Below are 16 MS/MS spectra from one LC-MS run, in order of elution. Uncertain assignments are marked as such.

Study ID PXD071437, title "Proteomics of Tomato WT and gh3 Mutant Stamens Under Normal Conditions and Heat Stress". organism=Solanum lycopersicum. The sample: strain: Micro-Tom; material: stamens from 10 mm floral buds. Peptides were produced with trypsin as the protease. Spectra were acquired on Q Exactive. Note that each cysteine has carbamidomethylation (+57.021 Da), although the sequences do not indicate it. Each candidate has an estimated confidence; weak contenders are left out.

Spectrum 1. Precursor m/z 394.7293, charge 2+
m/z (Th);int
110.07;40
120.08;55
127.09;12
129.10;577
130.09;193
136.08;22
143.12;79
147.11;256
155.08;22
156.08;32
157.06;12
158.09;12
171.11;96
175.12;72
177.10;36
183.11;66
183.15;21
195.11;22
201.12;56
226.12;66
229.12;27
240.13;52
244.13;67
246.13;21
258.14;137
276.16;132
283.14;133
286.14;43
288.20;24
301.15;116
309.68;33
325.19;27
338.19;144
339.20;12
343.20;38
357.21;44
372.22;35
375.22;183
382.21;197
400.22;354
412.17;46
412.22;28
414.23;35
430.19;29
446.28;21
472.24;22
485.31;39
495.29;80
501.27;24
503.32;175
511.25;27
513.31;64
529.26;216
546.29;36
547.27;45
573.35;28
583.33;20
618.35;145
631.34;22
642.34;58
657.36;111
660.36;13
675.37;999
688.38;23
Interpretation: DIGKDLK
Match confidence: about even
Other candidates: KDLGDLK, less likely; KDIGDLK, less likely
Precursor neutral mass: 787.444 Da
Annotated peaks (first sequence): 129.10 is y1-H2O+ | 130.09 is y1-NH3+ | 147.11 is y1+ | 201.12 is a2+ | 229.12 is b2+ | 258.14 is a3+ | 286.14 is b3+ | 301.15 is int. GKD | 357.21 is y3-H2O+ | 375.22 is y3+ | 414.23 is b4+ | 485.31 is y4-H2O+ | 501.27 is a5+ | 503.32 is y4+ | 511.25 is b5-H2O+ | 529.26 is b5+ | 642.34 is b6+

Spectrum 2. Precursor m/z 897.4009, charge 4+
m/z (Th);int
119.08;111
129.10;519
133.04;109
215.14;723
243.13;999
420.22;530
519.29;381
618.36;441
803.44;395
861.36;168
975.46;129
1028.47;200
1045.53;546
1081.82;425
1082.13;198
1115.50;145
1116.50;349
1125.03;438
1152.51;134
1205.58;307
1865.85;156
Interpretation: no confident match
Precursor neutral mass: 3585.574 Da

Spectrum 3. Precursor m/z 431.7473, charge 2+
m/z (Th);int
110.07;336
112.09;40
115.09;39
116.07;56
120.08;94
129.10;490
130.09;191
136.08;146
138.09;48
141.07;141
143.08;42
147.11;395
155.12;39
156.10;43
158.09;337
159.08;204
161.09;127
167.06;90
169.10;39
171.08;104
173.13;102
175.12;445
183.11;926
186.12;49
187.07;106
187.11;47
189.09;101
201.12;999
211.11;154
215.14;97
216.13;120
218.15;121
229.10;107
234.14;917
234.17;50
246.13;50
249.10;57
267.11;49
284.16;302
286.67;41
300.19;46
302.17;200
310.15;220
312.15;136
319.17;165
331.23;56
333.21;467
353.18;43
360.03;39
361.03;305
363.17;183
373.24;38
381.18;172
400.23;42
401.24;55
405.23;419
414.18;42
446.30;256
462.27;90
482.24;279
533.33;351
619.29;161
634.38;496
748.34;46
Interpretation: EVTSLVSK
Match confidence: almost certain
Monoisotopic mass: 861.4807 Da
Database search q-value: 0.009
Taxon: Solanum lycopersicum
Precursor neutral mass: 861.480 Da
Order not shown by the fragments: E1-V2
Annotated peaks: 129.10 is y1-H2O+ | 130.09 is y1-NH3+ | 147.11 is y1+ | 201.12 is a2+ | 211.11 is b2-H2O+ | 215.14 is y4-NH3++ | 216.13 is y2-H2O+ | 234.14 is y2+ | 300.19 is int. SLV | 302.17 is a3+ | 312.15 is b3-H2O+ | 333.21 is y3+ | 401.24 is int. VTSL | 446.30 is y4+ | 533.33 is y5+ | 634.38 is y6+

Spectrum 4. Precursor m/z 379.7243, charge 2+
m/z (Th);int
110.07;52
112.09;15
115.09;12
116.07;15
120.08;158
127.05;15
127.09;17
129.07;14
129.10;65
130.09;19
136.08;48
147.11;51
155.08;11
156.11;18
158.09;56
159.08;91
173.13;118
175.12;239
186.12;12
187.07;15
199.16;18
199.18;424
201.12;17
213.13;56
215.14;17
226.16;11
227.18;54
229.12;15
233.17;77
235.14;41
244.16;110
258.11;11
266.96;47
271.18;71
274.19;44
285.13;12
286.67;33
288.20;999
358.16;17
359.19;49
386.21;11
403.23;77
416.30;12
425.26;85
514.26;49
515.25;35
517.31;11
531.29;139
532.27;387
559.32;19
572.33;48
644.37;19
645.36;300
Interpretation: LIEAANK
Match confidence: more likely than not
Precursor neutral mass: 757.434 Da
Annotated peaks: 129.10 is y1-H2O+ | 130.09 is y1-NH3+ | 147.11 is y1+ | 199.18 is a2+ | 227.18 is b2+ | 386.21 is y4-NH3+ | 403.23 is y4+ | 514.26 is y5-H2O+ | 532.27 is y5+ | 645.36 is y6+

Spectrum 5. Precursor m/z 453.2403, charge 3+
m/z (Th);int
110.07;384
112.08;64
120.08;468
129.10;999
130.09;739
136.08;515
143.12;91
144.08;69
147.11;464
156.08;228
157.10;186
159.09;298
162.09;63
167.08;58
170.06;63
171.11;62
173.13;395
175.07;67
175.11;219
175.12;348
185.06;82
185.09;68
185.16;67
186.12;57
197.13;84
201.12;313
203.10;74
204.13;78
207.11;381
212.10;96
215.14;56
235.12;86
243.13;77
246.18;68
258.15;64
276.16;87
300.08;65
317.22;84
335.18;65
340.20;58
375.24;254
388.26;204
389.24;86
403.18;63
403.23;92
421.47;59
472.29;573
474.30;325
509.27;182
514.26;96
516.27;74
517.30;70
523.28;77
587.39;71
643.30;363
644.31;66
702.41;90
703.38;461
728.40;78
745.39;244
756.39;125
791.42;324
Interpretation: no confident match
Precursor neutral mass: 1356.699 Da

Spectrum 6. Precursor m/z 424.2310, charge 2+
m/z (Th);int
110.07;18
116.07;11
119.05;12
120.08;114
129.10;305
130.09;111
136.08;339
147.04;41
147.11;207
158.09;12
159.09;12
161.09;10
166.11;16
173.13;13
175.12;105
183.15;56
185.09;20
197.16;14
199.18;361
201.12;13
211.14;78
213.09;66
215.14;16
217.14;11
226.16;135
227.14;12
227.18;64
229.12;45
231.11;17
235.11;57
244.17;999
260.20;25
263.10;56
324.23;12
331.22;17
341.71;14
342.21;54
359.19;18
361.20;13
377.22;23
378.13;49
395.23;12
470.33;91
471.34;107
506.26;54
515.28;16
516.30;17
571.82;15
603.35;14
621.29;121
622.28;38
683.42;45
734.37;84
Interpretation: LIDETTR
Match confidence: highly likely
Monoisotopic mass: 846.4447 Da
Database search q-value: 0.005
Taxon: Solanum lycopersicum
Precursor neutral mass: 846.447 Da
Order not shown by the fragments: none
Annotated peaks: 158.09 is y1-NH3+ | 175.12 is y1+ | 199.18 is a2+ | 227.18 is b2+ | 342.21 is b3+ | 377.22 is y3+ | 506.26 is y4+ | 621.29 is y5+ | 734.37 is y6+

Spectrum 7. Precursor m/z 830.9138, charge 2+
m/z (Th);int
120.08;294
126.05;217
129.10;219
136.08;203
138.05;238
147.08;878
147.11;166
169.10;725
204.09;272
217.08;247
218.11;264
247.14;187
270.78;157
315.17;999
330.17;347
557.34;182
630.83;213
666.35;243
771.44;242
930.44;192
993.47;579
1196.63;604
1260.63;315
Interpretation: TDLAPAVGADLSVM[+15.9949]ER
Match confidence: highly likely
Monoisotopic mass: 1659.8138 Da
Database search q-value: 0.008
Taxon: Solanum lycopersicum
Precursor neutral mass: 1659.813 Da
Order not shown by the fragments: T1-D2, P5-V7, G8-R16
Annotated peaks: 217.08 is b2+ | 330.17 is b3+ | 993.47 is y9+ | 1196.63 is y12-CH4SO+ | 1260.63 is y12+

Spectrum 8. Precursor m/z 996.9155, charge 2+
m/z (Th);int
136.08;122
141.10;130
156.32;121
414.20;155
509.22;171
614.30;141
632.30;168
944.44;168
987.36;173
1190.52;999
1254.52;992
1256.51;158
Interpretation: unidentified
Precursor neutral mass: 1991.816 Da

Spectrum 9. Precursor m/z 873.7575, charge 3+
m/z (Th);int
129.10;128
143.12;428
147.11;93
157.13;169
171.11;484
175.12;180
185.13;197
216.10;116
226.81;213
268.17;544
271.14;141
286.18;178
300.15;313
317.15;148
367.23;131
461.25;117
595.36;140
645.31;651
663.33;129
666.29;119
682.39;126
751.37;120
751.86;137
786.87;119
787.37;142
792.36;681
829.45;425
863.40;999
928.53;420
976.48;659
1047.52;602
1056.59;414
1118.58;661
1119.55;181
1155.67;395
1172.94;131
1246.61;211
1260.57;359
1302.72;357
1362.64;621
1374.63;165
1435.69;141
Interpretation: none found
Precursor neutral mass: 2618.251 Da

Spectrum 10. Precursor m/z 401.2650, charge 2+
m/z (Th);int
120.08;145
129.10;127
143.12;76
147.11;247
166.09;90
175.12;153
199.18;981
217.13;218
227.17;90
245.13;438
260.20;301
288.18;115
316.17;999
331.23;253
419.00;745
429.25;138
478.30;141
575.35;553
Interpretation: ILPFAIK
Match confidence: highly likely
Monoisotopic mass: 800.5160 Da
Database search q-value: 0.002
Taxon: Solanum lycopersicum
Precursor neutral mass: 800.515 Da
Order not shown by the fragments: none
Annotated peaks: 120.08 is F immonium | 129.10 is y1-H2O+ | 147.11 is y1+ | 199.18 is a2+ | 217.13 is int. PF-CO | 227.17 is b2+ | 245.13 is int. PF | 260.20 is y2+ | 288.18 is y5++ | 316.17 is int. PFA | 331.23 is y3+ | 429.25 is int. LPFA | 478.30 is y4+ | 575.35 is y5+

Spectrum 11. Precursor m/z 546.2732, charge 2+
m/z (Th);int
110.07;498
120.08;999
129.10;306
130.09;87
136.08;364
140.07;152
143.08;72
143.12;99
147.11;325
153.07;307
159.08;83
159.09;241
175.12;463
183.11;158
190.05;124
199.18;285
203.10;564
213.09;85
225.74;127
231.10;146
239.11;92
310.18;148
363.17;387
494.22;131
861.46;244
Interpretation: no confident match
Precursor neutral mass: 1090.532 Da

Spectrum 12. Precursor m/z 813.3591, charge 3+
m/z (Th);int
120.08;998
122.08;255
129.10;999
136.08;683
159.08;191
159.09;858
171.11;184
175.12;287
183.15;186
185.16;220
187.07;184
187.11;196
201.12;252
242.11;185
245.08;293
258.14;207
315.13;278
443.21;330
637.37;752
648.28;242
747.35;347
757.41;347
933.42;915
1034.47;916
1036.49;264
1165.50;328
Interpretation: GNWGTEADEVTLMTGEVADEGEK
Match confidence: about even
Precursor neutral mass: 2437.055 Da
Annotated peaks: 129.10 is y1-H2O+ | 159.09 is W immonium | 258.14 is y2-H2O+ | 648.28 is y6+ | 747.35 is y7+ | 933.42 is y9+ | 1034.47 is y10+ | 1165.50 is y11+

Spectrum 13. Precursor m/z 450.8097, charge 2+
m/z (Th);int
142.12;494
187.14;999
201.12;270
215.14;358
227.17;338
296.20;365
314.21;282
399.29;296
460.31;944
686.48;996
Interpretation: ITLISLLK
Match confidence: about even
Precursor neutral mass: 899.605 Da
Annotated peaks: 187.14 is a2+ | 201.12 is int. IS | 215.14 is b2+ | 227.17 is int. LI | 296.20 is int. LIS-H2O | 314.21 is int. LIS | 460.31 is y4+ | 686.48 is y6+

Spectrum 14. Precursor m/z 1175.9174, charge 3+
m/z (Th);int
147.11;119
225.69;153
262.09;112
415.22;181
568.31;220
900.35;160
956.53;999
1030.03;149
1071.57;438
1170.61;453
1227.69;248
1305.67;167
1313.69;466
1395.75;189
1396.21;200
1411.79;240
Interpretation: LGM[+15.9949]GTNM[+15.9949]YPSASLLGQDKDSSIASLPVEELIEK
Match confidence: about even
Precursor neutral mass: 3524.730 Da
Annotated peaks: 147.11 is y1+ | 262.09 is int. NM[+15.9949] | 956.53 is y8+ | 1227.69 is y11+ | 1313.69 is y25++

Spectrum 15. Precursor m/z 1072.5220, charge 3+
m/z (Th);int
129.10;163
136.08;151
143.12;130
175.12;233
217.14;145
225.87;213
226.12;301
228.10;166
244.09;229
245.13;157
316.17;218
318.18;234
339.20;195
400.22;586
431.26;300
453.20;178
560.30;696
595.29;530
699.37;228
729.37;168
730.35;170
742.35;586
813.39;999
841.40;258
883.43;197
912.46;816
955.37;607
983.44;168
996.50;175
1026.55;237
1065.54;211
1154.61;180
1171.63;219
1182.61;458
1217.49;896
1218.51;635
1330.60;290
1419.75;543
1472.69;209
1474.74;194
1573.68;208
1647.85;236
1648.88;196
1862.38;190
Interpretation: not identified
Precursor neutral mass: 3214.544 Da

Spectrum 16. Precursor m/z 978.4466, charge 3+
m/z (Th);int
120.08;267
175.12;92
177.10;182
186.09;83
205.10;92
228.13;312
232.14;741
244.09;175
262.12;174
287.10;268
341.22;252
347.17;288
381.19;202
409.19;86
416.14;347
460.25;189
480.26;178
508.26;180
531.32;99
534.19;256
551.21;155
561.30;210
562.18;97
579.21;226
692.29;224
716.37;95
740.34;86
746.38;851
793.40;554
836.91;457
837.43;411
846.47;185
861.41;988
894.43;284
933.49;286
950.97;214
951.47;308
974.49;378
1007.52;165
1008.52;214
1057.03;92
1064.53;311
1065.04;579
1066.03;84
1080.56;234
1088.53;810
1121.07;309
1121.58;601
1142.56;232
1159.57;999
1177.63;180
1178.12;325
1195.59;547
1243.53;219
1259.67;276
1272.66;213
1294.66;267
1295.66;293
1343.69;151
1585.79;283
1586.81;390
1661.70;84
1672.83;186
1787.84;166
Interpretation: no confident match
Precursor neutral mass: 2932.318 Da